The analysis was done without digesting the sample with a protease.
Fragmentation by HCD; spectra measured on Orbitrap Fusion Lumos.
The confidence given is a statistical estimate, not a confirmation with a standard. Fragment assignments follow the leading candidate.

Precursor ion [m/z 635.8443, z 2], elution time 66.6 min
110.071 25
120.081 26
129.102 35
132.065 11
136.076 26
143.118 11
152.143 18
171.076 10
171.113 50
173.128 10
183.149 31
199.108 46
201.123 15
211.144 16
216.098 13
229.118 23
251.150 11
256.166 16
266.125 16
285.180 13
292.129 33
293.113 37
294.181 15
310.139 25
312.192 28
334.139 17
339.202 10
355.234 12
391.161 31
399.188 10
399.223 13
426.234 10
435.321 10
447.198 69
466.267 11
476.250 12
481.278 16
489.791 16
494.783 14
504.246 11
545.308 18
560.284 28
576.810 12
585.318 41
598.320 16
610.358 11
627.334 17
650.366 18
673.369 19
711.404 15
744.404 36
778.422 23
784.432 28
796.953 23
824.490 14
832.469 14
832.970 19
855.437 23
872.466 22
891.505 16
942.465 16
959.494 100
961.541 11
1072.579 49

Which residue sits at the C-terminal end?
Y, that is, tyrosine.

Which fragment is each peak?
{"310.139": "y2", "447.198": "y3", "560.284": "y4", "673.369": "y5", "744.404": "y6", "872.466": "y7", "959.494": "y8", "1072.579": "y9", "585.318": "y10++", "199.108": "b2", "312.192": "b3", "399.223": "b4", "598.320": "b6", "711.404": "b7", "824.490": "b8", "961.541": "b9", "481.278": "b9++", "545.308": "b10++", "292.129": "y2-H2O", "293.113": "y2-NH3", "855.437": "y7-NH3", "942.465": "y8-NH3", "576.810": "y10-NH3++", "294.181": "b3-H2O", "171.113": "a2", "627.334": "parent-NH3++", "173.128": "int LS-CO", "183.149": "int PL-CO", "201.123": "int LS", "211.144": "int PL", "216.098": "int SQ", "251.150": "int IH", "266.125": "int HQ", "426.234": "int PLSQ", "610.358": "int PLSQAI", "110.071": "imm H", "136.076": "imm Y"}

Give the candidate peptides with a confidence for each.
TPLSQAIIHQY (confidence 0.99)

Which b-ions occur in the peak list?
b2, b3, b4, b6, b7, b8, b9 and b10.

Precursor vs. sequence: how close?
theoretical_mz=635.8431; error=+1.8 ppm.

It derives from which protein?
Inner centromere protein (INCENP, Q9NQS7), residues 849 to 859.